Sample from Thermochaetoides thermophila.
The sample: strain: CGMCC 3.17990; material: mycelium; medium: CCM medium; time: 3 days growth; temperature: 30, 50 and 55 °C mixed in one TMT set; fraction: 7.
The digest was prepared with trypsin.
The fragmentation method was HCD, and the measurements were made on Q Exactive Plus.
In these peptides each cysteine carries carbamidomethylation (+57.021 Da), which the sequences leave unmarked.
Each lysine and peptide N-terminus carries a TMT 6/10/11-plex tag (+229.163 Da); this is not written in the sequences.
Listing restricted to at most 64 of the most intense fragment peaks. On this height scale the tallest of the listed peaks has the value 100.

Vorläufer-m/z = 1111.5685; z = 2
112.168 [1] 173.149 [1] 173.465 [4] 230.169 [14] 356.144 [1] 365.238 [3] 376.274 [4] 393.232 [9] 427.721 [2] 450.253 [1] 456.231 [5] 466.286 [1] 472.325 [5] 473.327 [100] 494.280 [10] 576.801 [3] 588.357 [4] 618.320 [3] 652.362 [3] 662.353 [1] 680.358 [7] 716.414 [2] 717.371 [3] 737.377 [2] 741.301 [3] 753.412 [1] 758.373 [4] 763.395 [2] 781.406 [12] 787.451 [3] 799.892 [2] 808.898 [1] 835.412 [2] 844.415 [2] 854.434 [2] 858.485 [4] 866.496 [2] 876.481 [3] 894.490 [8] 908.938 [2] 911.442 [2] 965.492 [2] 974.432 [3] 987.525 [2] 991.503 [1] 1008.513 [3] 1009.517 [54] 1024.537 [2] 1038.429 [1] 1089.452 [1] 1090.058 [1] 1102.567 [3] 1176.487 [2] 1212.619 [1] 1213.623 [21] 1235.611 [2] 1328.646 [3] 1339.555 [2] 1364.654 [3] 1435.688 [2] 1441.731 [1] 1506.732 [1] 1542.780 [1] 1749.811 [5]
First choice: YTWTLDPEEAAQDPK (99%)
Formula: C95[13C]8H154N20[15N]2O32; Calculated monoisotopic mass: 2221.1309 Da; Error: -3.8 ppm; Share of listed intensity explained: 82%; Organism: Chaetomium thermophilum; Measured neutral mass: 2221.122 Da
Ions assigned: whole tag 230.169; int PEE 356.144; a1 365.238; y1 376.274; b1 393.232; a2 466.286; y2 473.327; b2 494.280; y3 588.357; a3 652.362; b3-H2O 662.353; b3 680.358; y4 716.414; a4 753.412; b4-H2O 763.395; b4 781.406; y5 787.451; y6 858.485; a5 866.496; b5-H2O 876.481; b5 894.490; y7 987.525; b6-H2O 991.503; b6 1009.517; p-H2O 2+ 1102.567; y9 1213.623; b8 1235.611; y10 1328.646; b9 1364.654; b10 1435.688; y11 1441.731; b11 1506.732; y12 1542.780; b13 1749.811